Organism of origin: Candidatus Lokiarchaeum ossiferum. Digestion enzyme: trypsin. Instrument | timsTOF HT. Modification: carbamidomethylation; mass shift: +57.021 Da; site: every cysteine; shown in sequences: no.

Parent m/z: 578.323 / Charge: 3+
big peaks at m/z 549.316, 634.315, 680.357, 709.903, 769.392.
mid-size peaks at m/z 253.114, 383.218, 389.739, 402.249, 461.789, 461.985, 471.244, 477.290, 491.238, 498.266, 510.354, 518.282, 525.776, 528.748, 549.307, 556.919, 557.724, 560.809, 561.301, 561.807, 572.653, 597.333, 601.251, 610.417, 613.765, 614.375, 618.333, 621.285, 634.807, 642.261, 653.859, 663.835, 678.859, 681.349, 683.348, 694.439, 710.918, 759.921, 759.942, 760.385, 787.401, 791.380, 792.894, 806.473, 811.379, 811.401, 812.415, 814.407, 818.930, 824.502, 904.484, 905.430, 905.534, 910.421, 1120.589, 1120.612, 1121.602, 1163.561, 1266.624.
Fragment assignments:
402.249  y3
461.789  b9++
549.316  y4
560.809  y9++
572.653  precursor-NH3+++
680.357  y5
709.903  y12++
806.473  b8-NH3
811.401  y6
905.534  b9-NH3
1120.612  y9
Rank 1: TNVIGKPIVMMFLNR
ID confidence: fairly confident, 90%
PTMs: none | Elemental formula: C78H133N21O19S2 | Theoretical neutral mass: 1731.9528 Da | Intensity explained: 25% | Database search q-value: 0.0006 | Protein: Bifunctional protein FolD (folD, A0ABY6HMG5) | Measured neutral mass: 1731.947 Da | Residues whose order the peaks leave open: T1-V3, I4-K6, P7-V9, L13-R15